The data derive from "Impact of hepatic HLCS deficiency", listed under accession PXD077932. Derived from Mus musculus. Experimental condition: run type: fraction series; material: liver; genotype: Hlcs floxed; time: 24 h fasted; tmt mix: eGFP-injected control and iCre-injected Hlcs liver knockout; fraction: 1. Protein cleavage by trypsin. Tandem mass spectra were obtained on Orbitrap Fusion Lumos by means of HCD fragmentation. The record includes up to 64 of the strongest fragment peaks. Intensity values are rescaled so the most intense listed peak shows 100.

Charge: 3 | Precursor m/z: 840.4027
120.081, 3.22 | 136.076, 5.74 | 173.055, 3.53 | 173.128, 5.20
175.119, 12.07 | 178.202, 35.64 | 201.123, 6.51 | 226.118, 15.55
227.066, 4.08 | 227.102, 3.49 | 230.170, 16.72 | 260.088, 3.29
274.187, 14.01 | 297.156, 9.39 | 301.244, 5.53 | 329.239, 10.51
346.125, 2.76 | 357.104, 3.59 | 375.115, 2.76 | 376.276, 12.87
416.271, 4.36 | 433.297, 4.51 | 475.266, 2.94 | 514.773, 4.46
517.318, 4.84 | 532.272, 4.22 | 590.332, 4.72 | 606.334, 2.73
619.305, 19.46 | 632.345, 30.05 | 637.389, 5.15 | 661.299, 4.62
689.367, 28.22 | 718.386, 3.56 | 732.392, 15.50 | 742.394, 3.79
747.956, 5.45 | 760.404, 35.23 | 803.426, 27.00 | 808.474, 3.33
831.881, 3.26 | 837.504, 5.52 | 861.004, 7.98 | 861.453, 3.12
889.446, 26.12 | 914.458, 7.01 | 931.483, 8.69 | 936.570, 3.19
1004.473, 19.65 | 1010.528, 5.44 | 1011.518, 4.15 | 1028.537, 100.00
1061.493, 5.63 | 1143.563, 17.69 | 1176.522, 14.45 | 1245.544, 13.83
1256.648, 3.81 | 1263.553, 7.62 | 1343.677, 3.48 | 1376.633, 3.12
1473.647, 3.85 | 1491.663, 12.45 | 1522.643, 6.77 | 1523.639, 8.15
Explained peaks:
175.119 y1
274.187 y2
532.272 y4
619.305 y5
732.392 y6
803.426 y7
931.483 y8
1028.537 y9
514.773 y9^2
1143.563 y10
1256.648 y11
1343.677 y12
329.239 b1
416.271 b2
517.318 b3
632.345 b4
689.367 b5
760.404 b6
889.446 b7
1004.473 b8
1061.493 b9
1176.522 b10
1263.553 b11
1376.633 b12
1491.663 b13
914.458 y8-NH3
1010.528 y9-H2O
1011.518 y9-NH3
742.394 b6-H2O
1245.544 b11-H2O
1473.647 b13-H2O
301.244 a1
861.453 a7
173.055 int(DG)
173.128 int(SL-CO)
201.123 int(SL)
226.118 int(PQ)
260.088 int(GDS)
297.156 int(PQA)
346.125 int(SEE)
375.115 int(DGDS)
230.170 cleaved tag
Possible identities:
- (tmt)-VSTDGAEDGDSLDPQALSEEVR [99%]
Molecular formula: C100[13C]4H168N27[15N]O44 | Explained intensity: 80% | Source protein: Apolipoprotein A-V (Apoa5, Q8C7G5) | Protein positions: 258-279 | Taxon: Mus musculus | Measured neutral mass: 2518.186 Da | Order not fixed by the main ion series: none